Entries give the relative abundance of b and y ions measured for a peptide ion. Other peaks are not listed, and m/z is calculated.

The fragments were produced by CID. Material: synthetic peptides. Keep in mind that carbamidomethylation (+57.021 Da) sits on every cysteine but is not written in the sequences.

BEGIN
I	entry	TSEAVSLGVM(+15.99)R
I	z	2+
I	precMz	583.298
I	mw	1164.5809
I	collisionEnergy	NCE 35
m/z, int %, label
175.12, 1, y1
189.09, 3, b2
296.17, 1, y5²⁺
318.13, 4, b3
322.15, 8, y2
339.68, 1, y6²⁺
389.17, 14, b4
389.22, 14, y7²⁺
421.22, 15, y3
478.24, 84, y4
488.24, 37, b5
489.26, 16, y9²⁺
532.77, 2, y10²⁺
575.27, 28, b6
591.33, 21, y5
678.36, 100, y6
688.35, 20, b7
745.37, 7, b8
777.43, 28, y7
844.44, 3, b9
848.47, 16, y8
977.51, 6, y9
991.48, 3, b10
1064.54, 1, y10
END

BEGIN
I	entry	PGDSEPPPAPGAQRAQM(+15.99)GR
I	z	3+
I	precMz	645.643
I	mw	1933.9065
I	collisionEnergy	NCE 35
m/z, int %, label
190.09, 1, y3²⁺
232.14, 1, y2
254.12, 1, y4²⁺
270.11, 6, b3
357.14, 2, b4
379.18, 1, y3
467.24, 1, y8²⁺
486.18, 16, b5
495.75, 1, y9²⁺
507.23, 1, y4
544.27, 2, y10²⁺
579.79, 1, y11²⁺
583.24, 1, b6
628.32, 7, y12²⁺
676.85, 7, y13²⁺
679.33, 1, b14²⁺
680.29, 1, b7
725.37, 100, y14²⁺
734.37, 1, y6
777.34, 1, b8
789.89, 4, y15²⁺
833.41, 4, y16²⁺
848.38, 1, b9
852.39, 1, b17²⁺
862.43, 1, y7
890.92, 4, y17²⁺
919.43, 4, y18²⁺
933.47, 1, y8
945.43, 1, b10
990.49, 1, y9
1002.45, 1, b11
1073.49, 1, b12
1087.54, 1, y10
1158.58, 1, y11
1201.55, 1, b13
END

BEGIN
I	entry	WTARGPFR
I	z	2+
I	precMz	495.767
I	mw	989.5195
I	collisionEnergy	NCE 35
m/z, int %, label
175.12, 58, y1
258.14, 1, b4²⁺
286.65, 1, b5²⁺
288.13, 10, b2
316.68, 9, y5²⁺
322.19, 6, y2
335.18, 3, b6²⁺
352.20, 18, y6²⁺
359.17, 3, b3
402.73, 19, y7²⁺
408.71, 4, b7²⁺
419.24, 12, y3
476.26, 98, y4
515.27, 33, b4
572.29, 13, b5
632.36, 5, y5
669.35, 7, b6
703.40, 6, y6
804.45, 2, y7
816.42, 100, b7
END

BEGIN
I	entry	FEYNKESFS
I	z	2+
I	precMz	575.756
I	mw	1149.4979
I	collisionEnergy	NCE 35
m/z, int %, label
253.12, 10, y2
277.12, 43, b2
299.15, 1, y5²⁺
340.15, 2, y3
341.66, 5, b5²⁺
356.17, 1, y6²⁺
406.18, 9, b6²⁺
437.70, 5, y7²⁺
440.18, 11, b3
449.70, 5, b7²⁺
469.19, 5, y4
502.22, 7, y8²⁺
523.23, 45, b8²⁺
554.22, 17, b4
597.29, 8, y5
682.32, 7, b5
711.33, 20, y6
811.36, 11, b6
874.39, 100, y7
898.39, 24, b7
1003.44, 6, y8
1045.46, 12, b8
END

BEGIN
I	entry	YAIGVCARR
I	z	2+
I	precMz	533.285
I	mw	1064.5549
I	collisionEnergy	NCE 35
m/z, int %, label
175.12, 54, y1
235.11, 93, b2
281.65, 5, y4²⁺
331.18, 12, y5²⁺
331.22, 12, y2
348.19, 11, b3
359.69, 40, y6²⁺
402.26, 16, y3
405.21, 19, b4
416.23, 77, y7²⁺
451.75, 44, y8²⁺
504.28, 26, b5
562.29, 52, y4
661.36, 11, y5
664.31, 2, b6
718.38, 45, y6
735.35, 4, b7
831.46, 14, y7
891.45, 100, b8
902.50, 2, y8
END

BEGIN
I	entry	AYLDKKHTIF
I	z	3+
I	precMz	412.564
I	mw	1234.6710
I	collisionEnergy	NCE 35
m/z, int %, label
166.09, 18, y1
235.11, 16, b2
259.14, 1, y4²⁺
279.17, 1, y2
296.16, 1, b5²⁺
323.19, 1, y5²⁺
348.19, 8, b3
360.21, 1, b6²⁺
380.22, 1, y3
387.24, 19, y6²⁺
428.74, 1, b7²⁺
444.75, 6, y7²⁺
463.22, 4, b4
479.26, 2, b8²⁺
501.29, 100, y8²⁺
517.28, 3, y4
535.80, 43, b9²⁺
582.82, 20, y9²⁺
591.31, 2, b5
645.37, 1, y5
719.41, 1, b6
773.47, 1, y6
856.47, 1, b7
888.49, 1, y7
957.52, 1, b8
1001.58, 1, y8
END

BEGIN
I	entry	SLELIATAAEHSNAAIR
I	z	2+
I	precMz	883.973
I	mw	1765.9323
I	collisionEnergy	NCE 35
m/z, int %, label
288.20, 2, y2
330.17, 11, b3
359.24, 5, y3
430.28, 4, y4
443.25, 22, b4
449.23, 1, y8²⁺
520.27, 3, y10²⁺
544.32, 12, y5
556.33, 8, b5
570.79, 5, y11²⁺
606.31, 15, y12²⁺
612.32, 1, b12²⁺
627.37, 9, b6
631.35, 39, y6
662.85, 14, y13²⁺
669.34, 2, b13²⁺
704.86, 1, b14²⁺
719.39, 23, y14²⁺
728.42, 5, b7
740.38, 2, b15²⁺
768.41, 68, y7
783.92, 18, y15²⁺
796.92, 1, b16²⁺
799.46, 8, b8
840.46, 2, y16²⁺
870.49, 7, b9
897.45, 48, y8
968.49, 98, y9
999.54, 5, b10
1039.53, 63, y10
1136.59, 16, b11
1140.58, 77, y11
1211.61, 100, y12
1223.63, 9, b12
1324.70, 21, y13
1337.67, 3, b13
1408.71, 6, b14
1437.78, 2, y14
1479.74, 4, b15
1566.82, 1, y15
1592.83, 9, b16
END

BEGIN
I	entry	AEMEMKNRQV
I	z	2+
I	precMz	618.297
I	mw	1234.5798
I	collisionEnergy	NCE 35
m/z, int %, label
201.09, 7, b2
246.14, 1, y2
322.70, 1, y5²⁺
332.13, 6, b3
360.66, 1, b6²⁺
388.22, 11, y6²⁺
402.25, 9, y3
452.74, 5, y7²⁺
461.17, 11, b4
495.73, 8, b8²⁺
516.29, 49, y4
518.26, 100, y8²⁺
559.76, 24, b9²⁺
582.78, 8, y9²⁺
592.21, 8, b5
644.38, 31, y5
720.31, 2, b6
775.42, 37, y6
834.35, 3, b7
904.47, 14, y7
990.45, 8, b8
1035.51, 9, y8
1118.51, 1, b9
1164.55, 1, y9
END

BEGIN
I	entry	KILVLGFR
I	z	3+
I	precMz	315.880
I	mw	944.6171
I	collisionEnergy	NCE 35
m/z, int %, label
161.60, 2, y2²⁺
175.12, 4, y1
178.14, 1, b3²⁺
190.11, 14, y3²⁺
227.67, 2, b4²⁺
242.19, 1, b2
246.65, 36, y4²⁺
284.22, 35, b5²⁺
296.18, 1, y5²⁺
322.19, 9, y2
352.73, 1, y6²⁺
355.27, 8, b3
379.21, 100, y3
386.26, 1, b7²⁺
409.27, 1, y7²⁺
454.34, 78, b4
492.29, 11, y4
567.42, 6, b5
591.36, 1, y5
624.44, 1, b6
END

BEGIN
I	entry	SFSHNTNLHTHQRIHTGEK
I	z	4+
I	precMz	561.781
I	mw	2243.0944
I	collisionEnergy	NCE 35
m/z, int %, label
167.09, 1, y3²⁺
191.10, 1, y5³⁺
230.10, 1, b4²⁺
235.11, 6, b2
276.16, 1, y2
286.15, 1, y5²⁺
287.12, 1, b5²⁺
322.14, 2, b3
323.51, 1, y8³⁺
333.18, 2, y3
369.20, 1, y9³⁺
380.51, 1, b10³⁺
394.67, 1, b7²⁺
402.88, 2, y10³⁺
420.74, 2, y7²⁺
426.20, 1, b11³⁺
434.22, 4, y4
448.57, 6, y11³⁺
451.21, 2, b8²⁺
459.20, 2, b4
468.88, 2, b12³⁺
484.77, 4, y8²⁺
486.26, 3, y12³⁺
519.74, 9, b9²⁺
520.92, 9, b13³⁺
524.28, 2, y13³⁺
553.30, 70, y9²⁺
557.96, 1, y14³⁺
570.27, 2, b10²⁺
571.28, 1, y5
573.24, 2, b5
595.97, 15, y15³⁺
603.82, 17, y10²⁺
604.30, 17, b15³⁺
637.98, 2, b16³⁺
638.79, 1, b11²⁺
641.66, 38, y16³⁺
670.67, 100, y17³⁺
672.35, 19, y11²⁺
674.29, 6, b6
684.37, 3, y6
700.00, 37, b18³⁺
702.82, 1, b12²⁺
719.69, 6, y18³⁺
728.89, 4, y12²⁺
780.87, 1, b13²⁺
788.33, 4, b7
836.44, 4, y14²⁺
837.42, 2, b14²⁺
840.47, 1, y7
901.42, 3, b8
905.95, 1, b15²⁺
968.53, 1, y8
1038.48, 1, b9
1139.52, 1, b10
1206.63, 1, y10
END

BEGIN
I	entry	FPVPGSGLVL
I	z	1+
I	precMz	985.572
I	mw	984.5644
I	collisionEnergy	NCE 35
m/z, int %, label
344.20, 1, b3
344.25, 1, y3
401.28, 1, y4
441.25, 1, b4
488.31, 1, y5
498.27, 1, b5
545.33, 1, y6
585.30, 2, b6
642.32, 100, b7
642.38, 100, y7
741.45, 9, y8
755.41, 16, b8
838.50, 2, y9
854.48, 40, b9
END